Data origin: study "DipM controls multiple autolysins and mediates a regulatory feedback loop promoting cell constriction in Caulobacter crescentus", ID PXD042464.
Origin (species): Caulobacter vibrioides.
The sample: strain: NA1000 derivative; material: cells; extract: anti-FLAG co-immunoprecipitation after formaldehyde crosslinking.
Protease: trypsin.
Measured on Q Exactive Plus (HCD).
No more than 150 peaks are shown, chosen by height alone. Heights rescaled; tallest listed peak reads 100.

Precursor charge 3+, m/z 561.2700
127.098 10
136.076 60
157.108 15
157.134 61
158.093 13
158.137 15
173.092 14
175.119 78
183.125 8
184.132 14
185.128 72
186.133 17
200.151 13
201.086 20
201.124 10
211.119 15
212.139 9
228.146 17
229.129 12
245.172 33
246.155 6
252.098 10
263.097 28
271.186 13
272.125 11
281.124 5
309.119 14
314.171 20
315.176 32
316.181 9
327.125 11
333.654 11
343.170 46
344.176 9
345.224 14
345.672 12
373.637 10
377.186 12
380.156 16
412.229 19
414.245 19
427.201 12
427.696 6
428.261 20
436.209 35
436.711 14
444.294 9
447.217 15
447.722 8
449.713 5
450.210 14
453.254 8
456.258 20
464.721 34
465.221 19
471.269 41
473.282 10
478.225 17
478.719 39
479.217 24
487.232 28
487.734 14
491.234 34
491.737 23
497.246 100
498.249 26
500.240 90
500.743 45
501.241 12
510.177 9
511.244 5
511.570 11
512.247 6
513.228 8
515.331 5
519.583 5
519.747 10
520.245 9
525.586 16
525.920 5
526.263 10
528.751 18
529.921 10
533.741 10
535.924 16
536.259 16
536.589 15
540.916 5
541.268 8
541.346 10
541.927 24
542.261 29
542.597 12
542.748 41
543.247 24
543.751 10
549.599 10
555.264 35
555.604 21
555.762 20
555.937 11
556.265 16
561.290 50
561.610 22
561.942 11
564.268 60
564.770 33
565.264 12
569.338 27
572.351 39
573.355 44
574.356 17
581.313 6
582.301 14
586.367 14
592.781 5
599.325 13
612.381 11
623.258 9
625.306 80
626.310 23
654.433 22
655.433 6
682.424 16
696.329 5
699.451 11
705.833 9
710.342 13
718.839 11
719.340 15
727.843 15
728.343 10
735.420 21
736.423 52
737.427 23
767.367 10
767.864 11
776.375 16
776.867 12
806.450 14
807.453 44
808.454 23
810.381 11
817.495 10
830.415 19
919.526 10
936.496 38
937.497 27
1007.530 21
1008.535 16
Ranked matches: no peptide assigned